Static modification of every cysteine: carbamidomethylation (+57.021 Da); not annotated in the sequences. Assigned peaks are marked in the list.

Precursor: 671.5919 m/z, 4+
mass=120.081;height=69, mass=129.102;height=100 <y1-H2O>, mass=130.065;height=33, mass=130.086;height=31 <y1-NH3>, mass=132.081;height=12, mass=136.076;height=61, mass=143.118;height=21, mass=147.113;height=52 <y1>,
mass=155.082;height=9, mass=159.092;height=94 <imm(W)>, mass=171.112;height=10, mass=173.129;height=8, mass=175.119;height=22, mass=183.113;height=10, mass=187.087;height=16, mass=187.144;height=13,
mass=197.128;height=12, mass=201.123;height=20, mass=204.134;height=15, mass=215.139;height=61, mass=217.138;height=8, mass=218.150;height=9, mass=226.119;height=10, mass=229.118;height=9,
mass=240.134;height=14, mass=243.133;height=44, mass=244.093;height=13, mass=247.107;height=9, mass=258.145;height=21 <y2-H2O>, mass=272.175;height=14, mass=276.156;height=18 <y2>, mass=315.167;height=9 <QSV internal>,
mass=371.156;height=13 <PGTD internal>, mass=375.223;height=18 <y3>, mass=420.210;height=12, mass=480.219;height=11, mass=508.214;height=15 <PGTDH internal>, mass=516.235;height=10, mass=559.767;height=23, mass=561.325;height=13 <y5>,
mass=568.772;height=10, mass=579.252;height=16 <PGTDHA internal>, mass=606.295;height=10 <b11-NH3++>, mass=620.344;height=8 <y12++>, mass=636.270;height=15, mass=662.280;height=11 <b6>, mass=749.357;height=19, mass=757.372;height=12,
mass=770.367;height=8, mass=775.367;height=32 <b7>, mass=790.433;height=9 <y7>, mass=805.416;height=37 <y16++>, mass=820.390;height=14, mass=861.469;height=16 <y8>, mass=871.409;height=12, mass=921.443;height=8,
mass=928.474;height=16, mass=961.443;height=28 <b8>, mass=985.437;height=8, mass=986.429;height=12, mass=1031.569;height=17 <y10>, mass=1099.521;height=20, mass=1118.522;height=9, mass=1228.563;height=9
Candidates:
- MKGDETLWIPGTDHAGIATQSVVEK (prob. 0.99)
Modifications: none | Chemical formula: C117H187N31O39S | Share of listed intensity explained: 43% | Bonds covered: 12 of 24 | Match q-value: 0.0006 | From protein: Valine--tRNA ligase (valS, Q73MZ2) | Protein positions: 78-102 | Taxon: Treponema denticola | Stretches of unproven order: M1-T6, P10-D13, H14-A15, G16-I17, T19-Q20, S21-V22

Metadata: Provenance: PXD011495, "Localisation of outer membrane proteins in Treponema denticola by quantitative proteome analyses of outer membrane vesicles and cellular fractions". Sample source (organism): Treponema denticola ATCC 35405. Protease: trypsin. Analysis was carried out on Q Exactive.